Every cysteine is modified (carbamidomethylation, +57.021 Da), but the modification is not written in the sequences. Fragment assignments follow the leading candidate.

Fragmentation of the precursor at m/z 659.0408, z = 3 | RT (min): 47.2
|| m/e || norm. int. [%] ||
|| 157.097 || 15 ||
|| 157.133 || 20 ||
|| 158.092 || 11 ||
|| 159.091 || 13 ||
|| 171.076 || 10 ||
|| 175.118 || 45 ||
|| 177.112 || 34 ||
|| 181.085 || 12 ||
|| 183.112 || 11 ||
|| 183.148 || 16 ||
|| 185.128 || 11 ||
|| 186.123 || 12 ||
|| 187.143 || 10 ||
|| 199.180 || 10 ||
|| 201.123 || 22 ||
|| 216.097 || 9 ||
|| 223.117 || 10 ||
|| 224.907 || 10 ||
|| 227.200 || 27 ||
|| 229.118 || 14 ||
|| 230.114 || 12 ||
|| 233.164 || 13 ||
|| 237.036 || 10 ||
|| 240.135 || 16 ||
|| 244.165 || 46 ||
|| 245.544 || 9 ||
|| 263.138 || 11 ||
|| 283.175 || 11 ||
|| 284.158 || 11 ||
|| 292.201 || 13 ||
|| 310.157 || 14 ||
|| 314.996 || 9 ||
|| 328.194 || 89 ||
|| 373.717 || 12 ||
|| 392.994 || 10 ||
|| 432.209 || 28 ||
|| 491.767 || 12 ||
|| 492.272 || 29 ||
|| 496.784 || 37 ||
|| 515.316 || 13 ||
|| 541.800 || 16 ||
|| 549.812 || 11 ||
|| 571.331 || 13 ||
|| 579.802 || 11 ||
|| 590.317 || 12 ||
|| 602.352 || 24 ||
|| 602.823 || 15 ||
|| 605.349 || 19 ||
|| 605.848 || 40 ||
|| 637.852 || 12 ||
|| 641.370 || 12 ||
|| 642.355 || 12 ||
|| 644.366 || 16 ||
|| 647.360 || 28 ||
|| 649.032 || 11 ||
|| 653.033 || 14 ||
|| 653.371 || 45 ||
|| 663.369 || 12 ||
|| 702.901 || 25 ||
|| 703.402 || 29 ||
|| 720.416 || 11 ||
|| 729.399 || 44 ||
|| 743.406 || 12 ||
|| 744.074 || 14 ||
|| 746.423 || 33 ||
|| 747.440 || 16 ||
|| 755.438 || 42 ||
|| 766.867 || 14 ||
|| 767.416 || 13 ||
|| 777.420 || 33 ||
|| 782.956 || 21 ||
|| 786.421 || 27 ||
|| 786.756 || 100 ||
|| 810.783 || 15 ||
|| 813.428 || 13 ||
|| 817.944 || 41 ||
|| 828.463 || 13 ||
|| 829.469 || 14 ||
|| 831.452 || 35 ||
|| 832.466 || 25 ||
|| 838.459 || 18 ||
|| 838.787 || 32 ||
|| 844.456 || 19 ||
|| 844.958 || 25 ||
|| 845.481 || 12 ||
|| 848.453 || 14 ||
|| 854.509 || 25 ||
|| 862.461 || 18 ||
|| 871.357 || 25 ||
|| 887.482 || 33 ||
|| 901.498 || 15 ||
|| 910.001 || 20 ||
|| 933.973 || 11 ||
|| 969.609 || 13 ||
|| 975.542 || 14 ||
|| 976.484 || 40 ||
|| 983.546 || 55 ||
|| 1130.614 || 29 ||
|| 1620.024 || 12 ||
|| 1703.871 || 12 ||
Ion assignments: 175.118 is y1 | 746.423 is y7 | 373.717 is y7^2 | 496.784 is y9^2 | 702.901 is y13^2 | 767.416 is y14^2 | 817.944 is y15^2 | 185.128 is b2 | 642.355 is b6 | 755.438 is b7 | 854.509 is b8 | 983.546 is b9 | 492.272 is b9^2 | 1130.614 is b10 | 844.456 is b16^2 | 158.092 is y1-NH3 | 729.399 is y7-NH3 | 828.463 is y8-NH3 | 975.542 is y9-NH3 | 887.482 is y16-NH3^2 | 157.133 is a2 | 653.033 is precursor-H2O^3 | 653.371 is precursor-NH3^3 | 216.097 is internal-ASG | 703.402 is y13^2 iso1 | 844.958 is b16^2 iso1
Call: ALRTEAIVEFVASGSRLR
Match probability: 99%
Mods: none
Calculated monoisotopic mass: 1974.1011 Da
Error: -0.2 ppm
Backbone bonds with an ion: 12 of 17
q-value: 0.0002
Species: Drosophila melanogaster
Neutral mass: 1974.101 Da

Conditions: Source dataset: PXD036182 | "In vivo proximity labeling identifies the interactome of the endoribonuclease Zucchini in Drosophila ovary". The sample is from Drosophila melanogaster. The sample: material: ovary; extract: streptavidin-enriched biotinylated peptides. Digested with trypsin. The spectra come from Orbitrap Eclipse, and fragmentation was by HCD.